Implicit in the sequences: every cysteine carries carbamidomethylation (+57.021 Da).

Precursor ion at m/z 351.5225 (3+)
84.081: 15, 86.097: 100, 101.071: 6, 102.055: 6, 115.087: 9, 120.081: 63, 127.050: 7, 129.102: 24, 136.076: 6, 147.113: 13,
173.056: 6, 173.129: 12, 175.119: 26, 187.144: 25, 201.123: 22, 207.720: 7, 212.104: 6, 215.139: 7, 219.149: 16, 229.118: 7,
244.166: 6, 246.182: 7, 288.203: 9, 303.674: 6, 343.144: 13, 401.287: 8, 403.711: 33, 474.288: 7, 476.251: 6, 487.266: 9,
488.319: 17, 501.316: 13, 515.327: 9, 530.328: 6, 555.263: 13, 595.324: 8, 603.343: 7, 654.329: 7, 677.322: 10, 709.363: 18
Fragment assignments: y1 175.119 | y4 555.263 | y5 654.329 | imm. L/I 86.097 | imm. E 102.055
Top hit: LGDLVNHER, probability 90%
Monoisotopic mass: 1051.5411 Da
Cleavages seen: 3 of 8
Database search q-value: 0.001
Order taken from the database: L1-L4, N6-E8

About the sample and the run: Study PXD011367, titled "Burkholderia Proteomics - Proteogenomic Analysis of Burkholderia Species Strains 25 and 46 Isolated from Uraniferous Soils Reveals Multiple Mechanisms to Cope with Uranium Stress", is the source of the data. Species of origin: Burkholderia sp. H5.7(2011). Sample conditions: strain: SRS-46; genome: SAMN08567954; material: cells; treatment: untreated (no uranium); dose: 0 µM uranium; time: 1 day; medium: 4 M medium with 0.04% yeast extract. The protease used was trypsin. Mass spectrometer used: Q Exactive.